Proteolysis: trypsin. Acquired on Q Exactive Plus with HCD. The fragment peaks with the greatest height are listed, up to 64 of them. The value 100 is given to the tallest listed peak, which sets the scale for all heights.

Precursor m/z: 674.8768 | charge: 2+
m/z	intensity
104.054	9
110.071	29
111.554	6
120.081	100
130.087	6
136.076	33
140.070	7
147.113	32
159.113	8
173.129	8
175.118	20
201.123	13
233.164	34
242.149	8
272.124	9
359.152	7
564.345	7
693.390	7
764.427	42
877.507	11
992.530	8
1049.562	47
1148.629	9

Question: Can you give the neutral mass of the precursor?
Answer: 1347.739 Da, i.e. (m/z − 1.00728) × 2.

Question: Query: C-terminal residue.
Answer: Arginine (R).

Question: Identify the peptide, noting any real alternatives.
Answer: LSVGDLAELLYR
Probability: 0.99

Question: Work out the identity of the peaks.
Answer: [(175.118, "y_1 +R"), (564.345, "y_4 +LLY"), (693.390, "y_5 +E"), (764.427, "y_6 +A"), (877.507, "y_7 +L"), (992.530, "y_8 +D"), (1049.562, "y_9 +G"), (1148.629, "y_10 +V"), (201.123, "b_2 +LS"), (173.129, "a_2"), (272.124, "internal VGD"), (359.152, "internal SVGD"), (136.076, "immonium Y")]

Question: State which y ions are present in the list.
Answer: y1, y4, y5, y6, y7, y8, y9 and y10.

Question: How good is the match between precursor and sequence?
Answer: The mass error is -0.6 ppm, as the calculated m/z is 674.8772.

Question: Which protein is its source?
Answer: CASP8 and FADD-like apoptosis regulator (CFLAR, O15519), residues 50 to 61.

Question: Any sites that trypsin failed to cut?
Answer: None.